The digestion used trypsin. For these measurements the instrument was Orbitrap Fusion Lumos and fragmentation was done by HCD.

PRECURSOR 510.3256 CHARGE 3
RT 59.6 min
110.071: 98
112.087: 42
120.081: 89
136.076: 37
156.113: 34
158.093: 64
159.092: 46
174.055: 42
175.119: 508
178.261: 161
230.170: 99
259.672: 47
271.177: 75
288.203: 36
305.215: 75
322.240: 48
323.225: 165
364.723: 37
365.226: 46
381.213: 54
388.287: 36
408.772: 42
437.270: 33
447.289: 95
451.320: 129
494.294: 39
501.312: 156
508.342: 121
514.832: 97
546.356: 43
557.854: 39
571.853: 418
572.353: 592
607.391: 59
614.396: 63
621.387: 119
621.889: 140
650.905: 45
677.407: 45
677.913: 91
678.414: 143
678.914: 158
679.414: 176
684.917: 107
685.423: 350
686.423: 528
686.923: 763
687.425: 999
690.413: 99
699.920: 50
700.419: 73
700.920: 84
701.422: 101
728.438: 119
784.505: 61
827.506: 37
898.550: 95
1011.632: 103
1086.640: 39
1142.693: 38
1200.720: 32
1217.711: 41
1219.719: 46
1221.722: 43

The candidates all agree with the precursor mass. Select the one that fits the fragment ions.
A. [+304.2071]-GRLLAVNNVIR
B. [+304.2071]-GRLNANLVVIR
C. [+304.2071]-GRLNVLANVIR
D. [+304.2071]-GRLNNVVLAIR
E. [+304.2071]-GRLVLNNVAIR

Answer: C, [+304.2071]-GRLNVLANVIR.

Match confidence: 99%
Peak annotations:
mz,ion
175.12,y1 +R
288.20,y2 +I
501.31,y4 +NV
572.35,y5 +A
784.51,y7 +VL
898.55,y8 +N
1011.63,y9 +L
259.67,b2++ +[+304.2071]-GR
514.83,b7++
1142.69,b8 +N
571.85,b8++
621.39,b9++ +V
158.09,y1-NH3
271.18,y2-NH3
614.40,b3-NH3
728.44,b4-NH3
364.72,b4-NH3++
827.51,b5-NH3
112.09,immonium R-NH3
305.22,whole tag
621.89,b9++ 13C